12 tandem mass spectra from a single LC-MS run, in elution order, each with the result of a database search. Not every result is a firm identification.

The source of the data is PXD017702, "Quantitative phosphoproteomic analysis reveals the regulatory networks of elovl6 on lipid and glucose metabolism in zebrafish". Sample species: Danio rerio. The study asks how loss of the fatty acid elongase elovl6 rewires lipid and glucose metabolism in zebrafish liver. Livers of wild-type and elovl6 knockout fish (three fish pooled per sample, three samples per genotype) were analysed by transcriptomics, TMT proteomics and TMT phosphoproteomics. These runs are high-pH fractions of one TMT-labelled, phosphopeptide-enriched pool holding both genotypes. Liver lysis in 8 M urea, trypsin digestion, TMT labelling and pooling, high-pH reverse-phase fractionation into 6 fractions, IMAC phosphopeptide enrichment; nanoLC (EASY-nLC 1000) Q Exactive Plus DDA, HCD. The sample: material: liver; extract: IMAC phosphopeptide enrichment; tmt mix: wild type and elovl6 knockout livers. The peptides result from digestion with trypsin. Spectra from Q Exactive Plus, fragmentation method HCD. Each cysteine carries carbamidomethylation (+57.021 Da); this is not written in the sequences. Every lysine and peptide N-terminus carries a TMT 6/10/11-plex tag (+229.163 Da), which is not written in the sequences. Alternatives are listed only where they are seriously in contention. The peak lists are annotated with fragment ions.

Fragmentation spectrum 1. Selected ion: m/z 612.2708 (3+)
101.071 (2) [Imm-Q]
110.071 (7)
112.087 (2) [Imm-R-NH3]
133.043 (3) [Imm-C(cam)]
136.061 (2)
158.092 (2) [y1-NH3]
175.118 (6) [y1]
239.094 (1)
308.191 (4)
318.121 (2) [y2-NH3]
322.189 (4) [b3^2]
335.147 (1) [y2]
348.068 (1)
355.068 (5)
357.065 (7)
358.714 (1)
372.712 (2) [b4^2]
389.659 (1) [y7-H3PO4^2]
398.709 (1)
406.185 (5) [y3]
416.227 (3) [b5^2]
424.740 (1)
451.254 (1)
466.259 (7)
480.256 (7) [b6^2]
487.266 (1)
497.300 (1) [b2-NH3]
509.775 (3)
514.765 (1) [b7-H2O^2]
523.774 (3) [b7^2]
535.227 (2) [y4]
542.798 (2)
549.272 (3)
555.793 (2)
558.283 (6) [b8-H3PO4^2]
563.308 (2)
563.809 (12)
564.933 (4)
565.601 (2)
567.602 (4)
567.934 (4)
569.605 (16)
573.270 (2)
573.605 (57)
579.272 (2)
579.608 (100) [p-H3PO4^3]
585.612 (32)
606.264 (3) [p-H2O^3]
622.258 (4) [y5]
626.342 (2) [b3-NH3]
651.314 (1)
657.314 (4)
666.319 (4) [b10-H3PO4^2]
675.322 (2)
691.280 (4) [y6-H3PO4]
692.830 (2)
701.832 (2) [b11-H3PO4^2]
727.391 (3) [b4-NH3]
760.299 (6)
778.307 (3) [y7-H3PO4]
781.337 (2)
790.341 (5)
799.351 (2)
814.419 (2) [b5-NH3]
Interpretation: RQETSQSS[Phospho]SEACR
Probability: 80%
Lower-ranked matches: RQETSQS[Phospho]SSEACR 15%

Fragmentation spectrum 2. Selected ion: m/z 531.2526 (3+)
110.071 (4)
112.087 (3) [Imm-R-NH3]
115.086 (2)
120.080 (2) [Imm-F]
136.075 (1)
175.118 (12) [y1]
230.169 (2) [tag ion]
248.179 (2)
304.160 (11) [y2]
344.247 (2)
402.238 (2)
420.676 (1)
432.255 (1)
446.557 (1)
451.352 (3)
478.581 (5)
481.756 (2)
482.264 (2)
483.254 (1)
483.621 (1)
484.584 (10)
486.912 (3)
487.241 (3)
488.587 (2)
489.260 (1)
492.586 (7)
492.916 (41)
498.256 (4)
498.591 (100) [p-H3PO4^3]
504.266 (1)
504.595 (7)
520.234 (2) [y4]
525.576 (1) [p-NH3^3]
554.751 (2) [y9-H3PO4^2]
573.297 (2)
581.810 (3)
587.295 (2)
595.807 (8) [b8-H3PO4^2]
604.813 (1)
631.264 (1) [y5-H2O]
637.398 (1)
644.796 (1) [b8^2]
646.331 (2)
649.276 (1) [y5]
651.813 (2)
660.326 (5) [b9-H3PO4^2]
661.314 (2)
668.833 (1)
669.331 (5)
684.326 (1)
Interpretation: RS[Phospho]FSRESEER
Probability: 50%
Lower-ranked matches: RSFS[Phospho]RESEER 45%

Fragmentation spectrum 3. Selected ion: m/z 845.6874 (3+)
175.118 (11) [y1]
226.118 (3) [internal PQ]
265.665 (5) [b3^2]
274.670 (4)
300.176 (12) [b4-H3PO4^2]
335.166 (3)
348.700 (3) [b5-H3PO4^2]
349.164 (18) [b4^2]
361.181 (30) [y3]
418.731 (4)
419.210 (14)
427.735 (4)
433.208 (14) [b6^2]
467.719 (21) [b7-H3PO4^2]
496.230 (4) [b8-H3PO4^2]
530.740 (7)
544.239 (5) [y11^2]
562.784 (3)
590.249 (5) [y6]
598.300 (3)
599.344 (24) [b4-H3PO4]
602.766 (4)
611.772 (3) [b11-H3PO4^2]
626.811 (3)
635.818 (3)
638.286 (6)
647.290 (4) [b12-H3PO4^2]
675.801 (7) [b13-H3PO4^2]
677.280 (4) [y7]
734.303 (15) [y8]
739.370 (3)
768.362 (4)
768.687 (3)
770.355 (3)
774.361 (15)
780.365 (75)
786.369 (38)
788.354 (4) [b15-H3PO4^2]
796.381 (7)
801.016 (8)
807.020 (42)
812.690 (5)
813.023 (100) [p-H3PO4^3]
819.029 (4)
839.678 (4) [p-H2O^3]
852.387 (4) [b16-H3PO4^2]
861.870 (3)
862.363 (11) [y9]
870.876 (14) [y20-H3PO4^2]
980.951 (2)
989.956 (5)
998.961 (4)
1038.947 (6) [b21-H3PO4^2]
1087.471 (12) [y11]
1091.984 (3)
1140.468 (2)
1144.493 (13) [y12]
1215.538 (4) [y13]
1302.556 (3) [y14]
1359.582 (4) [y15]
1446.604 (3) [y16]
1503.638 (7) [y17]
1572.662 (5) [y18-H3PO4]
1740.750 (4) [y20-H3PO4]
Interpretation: GSRS[Phospho]PAS[Phospho]GSGSAGPQQGSGGDGER
Probability: 95%
Precursor mass error: +0.7 ppm

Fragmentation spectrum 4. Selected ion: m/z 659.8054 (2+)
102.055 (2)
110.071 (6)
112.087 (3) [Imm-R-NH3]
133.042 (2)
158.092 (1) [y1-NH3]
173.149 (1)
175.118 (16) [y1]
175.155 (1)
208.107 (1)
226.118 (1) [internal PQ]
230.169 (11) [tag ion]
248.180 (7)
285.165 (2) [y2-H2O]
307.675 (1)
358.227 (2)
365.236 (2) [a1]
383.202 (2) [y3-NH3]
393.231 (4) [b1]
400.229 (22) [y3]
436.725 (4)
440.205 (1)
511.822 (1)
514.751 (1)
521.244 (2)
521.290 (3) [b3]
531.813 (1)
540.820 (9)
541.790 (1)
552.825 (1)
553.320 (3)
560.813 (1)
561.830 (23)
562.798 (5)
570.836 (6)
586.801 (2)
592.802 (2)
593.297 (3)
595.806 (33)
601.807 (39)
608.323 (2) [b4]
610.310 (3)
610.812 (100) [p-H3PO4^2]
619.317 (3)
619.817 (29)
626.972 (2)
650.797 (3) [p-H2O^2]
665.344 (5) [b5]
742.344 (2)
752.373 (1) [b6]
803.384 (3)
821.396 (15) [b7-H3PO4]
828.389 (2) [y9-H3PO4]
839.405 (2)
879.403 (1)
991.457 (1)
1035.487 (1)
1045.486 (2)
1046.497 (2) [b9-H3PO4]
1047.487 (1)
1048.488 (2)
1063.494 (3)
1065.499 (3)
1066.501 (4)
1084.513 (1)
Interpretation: YGASGSS[Phospho]PQR
Probability: 98%
Precursor mass error: +3.4 ppm

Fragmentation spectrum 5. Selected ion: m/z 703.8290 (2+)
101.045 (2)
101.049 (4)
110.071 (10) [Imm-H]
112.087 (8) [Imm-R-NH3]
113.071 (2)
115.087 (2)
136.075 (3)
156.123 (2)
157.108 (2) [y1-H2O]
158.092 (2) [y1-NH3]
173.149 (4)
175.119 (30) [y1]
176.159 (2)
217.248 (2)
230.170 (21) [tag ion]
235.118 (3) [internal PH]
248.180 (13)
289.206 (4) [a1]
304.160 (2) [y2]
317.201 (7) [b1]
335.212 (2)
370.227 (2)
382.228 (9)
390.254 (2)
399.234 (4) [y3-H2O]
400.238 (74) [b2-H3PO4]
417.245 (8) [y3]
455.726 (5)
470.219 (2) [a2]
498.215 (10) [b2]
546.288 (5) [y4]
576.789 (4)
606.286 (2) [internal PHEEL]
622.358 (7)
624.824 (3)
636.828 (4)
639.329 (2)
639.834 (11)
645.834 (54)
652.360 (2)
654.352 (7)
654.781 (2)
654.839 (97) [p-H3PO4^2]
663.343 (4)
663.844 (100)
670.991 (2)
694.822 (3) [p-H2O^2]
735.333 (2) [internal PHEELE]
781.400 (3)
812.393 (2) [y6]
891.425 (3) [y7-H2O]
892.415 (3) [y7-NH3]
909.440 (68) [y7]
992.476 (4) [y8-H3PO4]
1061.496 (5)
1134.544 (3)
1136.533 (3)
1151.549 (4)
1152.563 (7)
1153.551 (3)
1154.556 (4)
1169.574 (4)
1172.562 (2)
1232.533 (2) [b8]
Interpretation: ST[Phospho]PHEELER
Probability: 99%
Precursor mass error: -0.5 ppm

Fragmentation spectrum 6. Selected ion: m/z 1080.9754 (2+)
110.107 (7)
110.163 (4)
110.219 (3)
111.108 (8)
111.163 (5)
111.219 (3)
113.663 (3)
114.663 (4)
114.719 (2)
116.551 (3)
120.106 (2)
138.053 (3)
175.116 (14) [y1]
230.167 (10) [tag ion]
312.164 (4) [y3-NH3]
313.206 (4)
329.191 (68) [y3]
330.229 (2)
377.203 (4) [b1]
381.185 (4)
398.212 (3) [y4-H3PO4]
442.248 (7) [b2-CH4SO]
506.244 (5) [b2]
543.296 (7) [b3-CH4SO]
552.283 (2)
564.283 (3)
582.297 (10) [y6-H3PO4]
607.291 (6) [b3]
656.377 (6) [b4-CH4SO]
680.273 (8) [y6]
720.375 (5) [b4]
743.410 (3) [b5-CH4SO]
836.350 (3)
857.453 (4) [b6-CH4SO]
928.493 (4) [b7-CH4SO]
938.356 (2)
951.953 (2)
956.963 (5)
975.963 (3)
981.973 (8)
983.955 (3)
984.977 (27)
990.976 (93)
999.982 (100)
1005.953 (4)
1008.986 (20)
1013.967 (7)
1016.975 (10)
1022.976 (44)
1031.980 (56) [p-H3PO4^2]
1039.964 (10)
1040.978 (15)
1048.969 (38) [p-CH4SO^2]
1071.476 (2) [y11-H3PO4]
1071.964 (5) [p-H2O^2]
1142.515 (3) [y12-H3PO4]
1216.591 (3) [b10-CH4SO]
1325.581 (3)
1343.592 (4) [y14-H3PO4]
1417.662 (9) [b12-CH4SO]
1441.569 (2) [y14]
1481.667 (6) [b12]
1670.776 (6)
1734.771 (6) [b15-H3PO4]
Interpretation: M[Oxidation]ETISNASSNSNPSS[Phospho]PGR
Probability: 95%
Precursor mass error: +0.2 ppm

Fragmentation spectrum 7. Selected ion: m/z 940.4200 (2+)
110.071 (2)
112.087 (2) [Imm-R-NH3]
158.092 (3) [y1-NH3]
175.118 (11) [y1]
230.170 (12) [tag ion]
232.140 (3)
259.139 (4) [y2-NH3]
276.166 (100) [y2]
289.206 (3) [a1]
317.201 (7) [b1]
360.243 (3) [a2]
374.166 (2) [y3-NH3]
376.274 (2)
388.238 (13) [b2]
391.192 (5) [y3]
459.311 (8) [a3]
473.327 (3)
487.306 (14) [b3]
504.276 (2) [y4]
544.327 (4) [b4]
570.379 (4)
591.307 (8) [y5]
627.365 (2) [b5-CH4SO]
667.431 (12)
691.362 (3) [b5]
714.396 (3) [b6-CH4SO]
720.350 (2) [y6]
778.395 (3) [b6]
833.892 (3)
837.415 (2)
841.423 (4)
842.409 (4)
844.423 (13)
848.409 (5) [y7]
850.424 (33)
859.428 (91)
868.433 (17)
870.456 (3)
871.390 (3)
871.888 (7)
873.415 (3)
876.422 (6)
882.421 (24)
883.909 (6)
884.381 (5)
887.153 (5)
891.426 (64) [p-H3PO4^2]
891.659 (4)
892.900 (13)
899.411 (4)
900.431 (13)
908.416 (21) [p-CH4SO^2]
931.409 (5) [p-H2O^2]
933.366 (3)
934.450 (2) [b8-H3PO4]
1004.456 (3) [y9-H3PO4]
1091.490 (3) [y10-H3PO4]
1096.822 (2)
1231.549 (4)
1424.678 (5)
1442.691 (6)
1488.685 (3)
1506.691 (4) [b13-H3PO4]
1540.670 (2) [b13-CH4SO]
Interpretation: SAVGM[Oxidation]SSS[Phospho]QESIDTR
Probability: 50%
Lower-ranked matches: SAVGM[Oxidation]SS[Phospho]SQESIDTR 45%

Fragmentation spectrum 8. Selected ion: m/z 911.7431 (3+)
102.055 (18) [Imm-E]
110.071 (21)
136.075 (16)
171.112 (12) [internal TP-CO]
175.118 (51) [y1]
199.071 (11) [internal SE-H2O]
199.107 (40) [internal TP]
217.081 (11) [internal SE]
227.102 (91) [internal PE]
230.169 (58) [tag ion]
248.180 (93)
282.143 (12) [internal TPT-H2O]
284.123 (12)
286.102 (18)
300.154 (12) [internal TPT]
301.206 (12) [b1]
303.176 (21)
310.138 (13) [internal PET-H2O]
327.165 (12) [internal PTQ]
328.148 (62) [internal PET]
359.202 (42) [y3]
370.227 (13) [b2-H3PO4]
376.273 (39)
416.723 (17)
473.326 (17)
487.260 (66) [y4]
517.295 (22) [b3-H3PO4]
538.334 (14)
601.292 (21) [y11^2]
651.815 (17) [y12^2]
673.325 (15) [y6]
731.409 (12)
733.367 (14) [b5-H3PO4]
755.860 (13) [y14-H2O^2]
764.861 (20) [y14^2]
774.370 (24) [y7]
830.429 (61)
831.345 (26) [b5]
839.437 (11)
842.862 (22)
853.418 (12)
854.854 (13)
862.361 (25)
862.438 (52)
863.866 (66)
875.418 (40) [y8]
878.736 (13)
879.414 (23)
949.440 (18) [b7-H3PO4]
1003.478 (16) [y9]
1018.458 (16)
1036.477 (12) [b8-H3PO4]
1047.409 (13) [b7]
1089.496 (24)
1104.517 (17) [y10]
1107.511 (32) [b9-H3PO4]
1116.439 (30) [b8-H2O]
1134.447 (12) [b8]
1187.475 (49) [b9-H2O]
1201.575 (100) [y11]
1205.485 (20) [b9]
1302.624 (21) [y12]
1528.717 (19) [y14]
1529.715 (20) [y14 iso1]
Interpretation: AS[Phospho]FSETDSAPETPTQTTADQPSR
Probability: 90%
Lower-ranked matches: ASFS[Phospho]ETDSAPETPTQTTADQPSR 10%
Precursor mass error: +2.1 ppm

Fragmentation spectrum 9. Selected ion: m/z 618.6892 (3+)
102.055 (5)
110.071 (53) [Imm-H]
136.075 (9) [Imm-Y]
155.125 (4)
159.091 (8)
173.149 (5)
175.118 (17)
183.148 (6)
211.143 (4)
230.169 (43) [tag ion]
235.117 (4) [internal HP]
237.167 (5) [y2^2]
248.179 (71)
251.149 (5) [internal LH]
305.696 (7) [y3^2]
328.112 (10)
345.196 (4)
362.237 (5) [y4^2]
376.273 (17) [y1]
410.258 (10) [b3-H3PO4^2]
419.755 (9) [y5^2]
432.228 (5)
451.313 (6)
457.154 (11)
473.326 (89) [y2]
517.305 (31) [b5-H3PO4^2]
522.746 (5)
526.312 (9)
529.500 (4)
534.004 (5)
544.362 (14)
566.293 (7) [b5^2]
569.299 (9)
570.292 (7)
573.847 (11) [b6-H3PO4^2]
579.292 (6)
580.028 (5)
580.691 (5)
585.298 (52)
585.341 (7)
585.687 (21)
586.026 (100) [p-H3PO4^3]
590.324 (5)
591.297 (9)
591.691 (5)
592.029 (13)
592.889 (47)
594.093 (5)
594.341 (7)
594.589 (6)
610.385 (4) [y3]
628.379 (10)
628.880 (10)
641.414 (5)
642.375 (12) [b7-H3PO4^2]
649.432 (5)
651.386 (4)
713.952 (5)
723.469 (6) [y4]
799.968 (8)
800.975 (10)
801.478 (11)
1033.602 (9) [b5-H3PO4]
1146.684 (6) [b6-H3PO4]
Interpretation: KYS[Phospho]VDLHPK
Probability: 99%
Precursor mass error: +2.0 ppm

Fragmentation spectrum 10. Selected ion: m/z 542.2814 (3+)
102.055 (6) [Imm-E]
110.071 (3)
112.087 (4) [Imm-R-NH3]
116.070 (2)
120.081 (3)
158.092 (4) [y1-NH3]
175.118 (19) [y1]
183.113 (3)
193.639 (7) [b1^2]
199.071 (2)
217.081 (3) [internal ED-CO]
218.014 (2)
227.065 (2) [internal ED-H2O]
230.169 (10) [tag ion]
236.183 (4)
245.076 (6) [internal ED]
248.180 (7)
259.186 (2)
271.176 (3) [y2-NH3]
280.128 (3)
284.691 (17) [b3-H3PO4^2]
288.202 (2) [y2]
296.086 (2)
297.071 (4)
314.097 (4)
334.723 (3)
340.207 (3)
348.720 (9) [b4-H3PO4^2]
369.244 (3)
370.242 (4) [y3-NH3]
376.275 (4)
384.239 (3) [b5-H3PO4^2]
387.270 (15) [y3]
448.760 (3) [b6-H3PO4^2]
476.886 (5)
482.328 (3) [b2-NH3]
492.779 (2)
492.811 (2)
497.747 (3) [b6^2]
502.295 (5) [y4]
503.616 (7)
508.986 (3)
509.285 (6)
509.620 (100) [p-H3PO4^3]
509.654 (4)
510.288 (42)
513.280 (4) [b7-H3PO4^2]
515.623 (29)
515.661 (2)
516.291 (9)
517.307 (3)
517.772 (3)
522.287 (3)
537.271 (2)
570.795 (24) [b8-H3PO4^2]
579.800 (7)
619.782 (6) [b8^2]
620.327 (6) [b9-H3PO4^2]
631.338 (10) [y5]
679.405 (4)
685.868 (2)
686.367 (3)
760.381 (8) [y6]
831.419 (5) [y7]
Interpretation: RLS[Phospho]QAEEDVIR
Probability: 99%
Precursor mass error: +2.4 ppm

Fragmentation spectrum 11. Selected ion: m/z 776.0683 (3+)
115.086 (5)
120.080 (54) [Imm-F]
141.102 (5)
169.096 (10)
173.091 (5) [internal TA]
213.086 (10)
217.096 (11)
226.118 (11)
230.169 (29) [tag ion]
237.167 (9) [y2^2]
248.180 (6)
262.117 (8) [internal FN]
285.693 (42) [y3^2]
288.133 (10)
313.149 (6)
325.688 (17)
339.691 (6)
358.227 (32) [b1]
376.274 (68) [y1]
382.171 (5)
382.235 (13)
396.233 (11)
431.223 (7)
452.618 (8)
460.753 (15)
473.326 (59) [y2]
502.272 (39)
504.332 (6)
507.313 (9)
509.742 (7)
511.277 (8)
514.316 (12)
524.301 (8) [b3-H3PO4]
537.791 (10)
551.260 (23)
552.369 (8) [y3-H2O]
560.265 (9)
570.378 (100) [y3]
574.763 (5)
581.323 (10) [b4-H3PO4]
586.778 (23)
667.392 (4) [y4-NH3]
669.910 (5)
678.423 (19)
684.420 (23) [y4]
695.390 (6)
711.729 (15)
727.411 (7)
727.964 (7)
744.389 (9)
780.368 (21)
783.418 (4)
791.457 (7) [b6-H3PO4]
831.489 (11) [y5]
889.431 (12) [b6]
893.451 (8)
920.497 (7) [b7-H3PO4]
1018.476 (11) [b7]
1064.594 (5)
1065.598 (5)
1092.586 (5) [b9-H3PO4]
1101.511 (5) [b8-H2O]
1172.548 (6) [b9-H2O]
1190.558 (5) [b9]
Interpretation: QPS[Phospho]GPLETAFSAFNPPK
Probability: 99%
Precursor mass error: +0.8 ppm

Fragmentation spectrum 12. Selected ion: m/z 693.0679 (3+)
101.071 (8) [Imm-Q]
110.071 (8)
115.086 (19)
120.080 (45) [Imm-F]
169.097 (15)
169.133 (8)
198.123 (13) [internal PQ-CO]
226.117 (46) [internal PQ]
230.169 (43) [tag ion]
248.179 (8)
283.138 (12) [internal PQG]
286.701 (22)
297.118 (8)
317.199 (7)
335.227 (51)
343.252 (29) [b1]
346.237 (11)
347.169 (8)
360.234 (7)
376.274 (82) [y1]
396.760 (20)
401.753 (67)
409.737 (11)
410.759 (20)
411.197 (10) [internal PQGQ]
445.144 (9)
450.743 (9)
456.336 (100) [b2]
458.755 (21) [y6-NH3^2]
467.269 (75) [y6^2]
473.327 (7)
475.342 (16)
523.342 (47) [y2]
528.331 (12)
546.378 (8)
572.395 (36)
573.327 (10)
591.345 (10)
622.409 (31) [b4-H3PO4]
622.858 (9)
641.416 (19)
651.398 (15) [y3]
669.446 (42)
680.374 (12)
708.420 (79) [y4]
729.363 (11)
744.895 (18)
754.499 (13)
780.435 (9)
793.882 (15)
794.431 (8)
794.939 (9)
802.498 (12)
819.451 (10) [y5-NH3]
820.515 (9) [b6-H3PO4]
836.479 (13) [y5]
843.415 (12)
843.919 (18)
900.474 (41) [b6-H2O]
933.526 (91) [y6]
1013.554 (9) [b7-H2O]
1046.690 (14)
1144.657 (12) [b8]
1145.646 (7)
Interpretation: LLPS[Phospho]PTLLPQGQFK
Probability: 99%
Precursor mass error: +1.4 ppm